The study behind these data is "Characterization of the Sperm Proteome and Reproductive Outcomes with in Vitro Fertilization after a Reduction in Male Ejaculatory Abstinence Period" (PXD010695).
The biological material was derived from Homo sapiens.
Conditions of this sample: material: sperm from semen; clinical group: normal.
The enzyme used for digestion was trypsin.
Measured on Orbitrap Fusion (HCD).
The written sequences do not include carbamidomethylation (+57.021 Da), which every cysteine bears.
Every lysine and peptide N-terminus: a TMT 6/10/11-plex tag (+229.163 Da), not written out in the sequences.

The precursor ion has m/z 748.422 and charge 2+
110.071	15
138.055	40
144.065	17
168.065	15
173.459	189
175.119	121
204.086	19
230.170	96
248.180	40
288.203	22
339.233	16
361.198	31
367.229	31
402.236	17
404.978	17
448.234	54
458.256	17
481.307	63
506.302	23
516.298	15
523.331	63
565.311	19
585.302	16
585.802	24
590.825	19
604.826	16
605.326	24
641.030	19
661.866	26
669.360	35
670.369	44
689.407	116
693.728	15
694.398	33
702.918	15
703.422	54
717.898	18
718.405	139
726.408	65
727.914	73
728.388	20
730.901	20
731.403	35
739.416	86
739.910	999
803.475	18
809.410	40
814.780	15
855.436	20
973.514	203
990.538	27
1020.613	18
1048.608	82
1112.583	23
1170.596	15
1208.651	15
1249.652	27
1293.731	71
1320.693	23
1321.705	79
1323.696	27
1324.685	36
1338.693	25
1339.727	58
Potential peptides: {"HRPTVVECLR": "95%"}
Mods: only the fixed ones
Elemental formula: C61[13C]4H111N20[15N]O17S
Theoretical neutral mass: 1494.8292 Da
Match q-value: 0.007
Organism: Homo sapiens
Fragment matches: 175.119 -> y1 +R, 288.203 -> y2 +L, 448.234 -> y3 +C, 973.514 -> y8, 565.311 -> y9^2 +R, 367.229 -> b1 +H, 523.331 -> b2 +R, 1048.608 -> b7, 1208.651 -> b8 +C, 604.826 -> b8^2, 1112.583 -> y9-NH3, 506.302 -> b2-NH3, 703.422 -> b4-H2O, 803.475 -> b5-NH3, 402.236 -> b5-NH3^2, 516.298 -> b7-NH3^2, 339.233 -> a1, 1020.613 -> a7, 739.416 -> precursor-H2O^2, 739.910 -> precursor-NH3^2, 110.071 -> immonium H, 230.170 -> whole tag